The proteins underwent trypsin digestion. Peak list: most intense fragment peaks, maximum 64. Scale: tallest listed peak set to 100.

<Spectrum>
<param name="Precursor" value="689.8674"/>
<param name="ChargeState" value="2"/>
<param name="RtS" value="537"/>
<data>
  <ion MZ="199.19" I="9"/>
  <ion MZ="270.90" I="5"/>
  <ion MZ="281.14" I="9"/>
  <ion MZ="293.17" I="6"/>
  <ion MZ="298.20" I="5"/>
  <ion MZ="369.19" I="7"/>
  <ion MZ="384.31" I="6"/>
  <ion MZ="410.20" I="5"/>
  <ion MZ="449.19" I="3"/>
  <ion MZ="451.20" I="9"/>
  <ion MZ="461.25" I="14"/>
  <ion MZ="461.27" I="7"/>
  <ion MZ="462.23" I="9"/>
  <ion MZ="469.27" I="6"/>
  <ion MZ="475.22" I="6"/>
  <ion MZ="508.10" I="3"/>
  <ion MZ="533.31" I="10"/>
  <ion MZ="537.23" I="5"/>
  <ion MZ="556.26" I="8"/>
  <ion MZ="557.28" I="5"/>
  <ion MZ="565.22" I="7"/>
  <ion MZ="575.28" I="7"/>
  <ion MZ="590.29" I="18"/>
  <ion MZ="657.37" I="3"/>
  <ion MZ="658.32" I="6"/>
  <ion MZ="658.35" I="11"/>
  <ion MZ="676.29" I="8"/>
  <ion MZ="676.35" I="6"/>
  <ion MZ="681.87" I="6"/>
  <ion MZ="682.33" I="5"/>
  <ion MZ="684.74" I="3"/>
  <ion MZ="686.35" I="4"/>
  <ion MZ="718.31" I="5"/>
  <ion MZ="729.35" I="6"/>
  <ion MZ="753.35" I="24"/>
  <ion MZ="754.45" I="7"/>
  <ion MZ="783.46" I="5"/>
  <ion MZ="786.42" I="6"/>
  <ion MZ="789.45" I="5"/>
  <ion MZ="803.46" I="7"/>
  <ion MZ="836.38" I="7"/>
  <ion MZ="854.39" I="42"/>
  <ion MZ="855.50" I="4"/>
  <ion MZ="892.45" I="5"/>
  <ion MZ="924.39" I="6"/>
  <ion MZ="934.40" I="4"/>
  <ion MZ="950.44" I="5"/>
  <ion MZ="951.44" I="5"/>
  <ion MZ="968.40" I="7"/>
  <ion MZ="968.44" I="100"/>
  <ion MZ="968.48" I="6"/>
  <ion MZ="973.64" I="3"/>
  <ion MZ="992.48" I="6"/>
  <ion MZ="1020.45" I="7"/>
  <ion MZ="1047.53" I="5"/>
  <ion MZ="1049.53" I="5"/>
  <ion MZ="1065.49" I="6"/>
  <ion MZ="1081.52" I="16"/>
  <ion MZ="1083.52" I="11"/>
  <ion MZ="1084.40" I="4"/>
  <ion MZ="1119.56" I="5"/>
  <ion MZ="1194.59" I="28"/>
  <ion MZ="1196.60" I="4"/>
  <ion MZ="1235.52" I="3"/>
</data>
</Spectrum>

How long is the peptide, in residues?
Number of residues: 12.

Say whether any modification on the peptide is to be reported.
Negative.

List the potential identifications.
AIIINTYEGQTR, probability 0.99

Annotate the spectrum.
{"y4": 461.25, "y5": 590.29, "y6": 753.35, "b7": 789.45, "y7-H2O": 836.38, "y7": 854.39, "y8-H2O": 950.44, "y8-H2O iso1": 951.44, "y8": 968.44, "y9": 1081.52}

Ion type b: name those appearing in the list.
b7.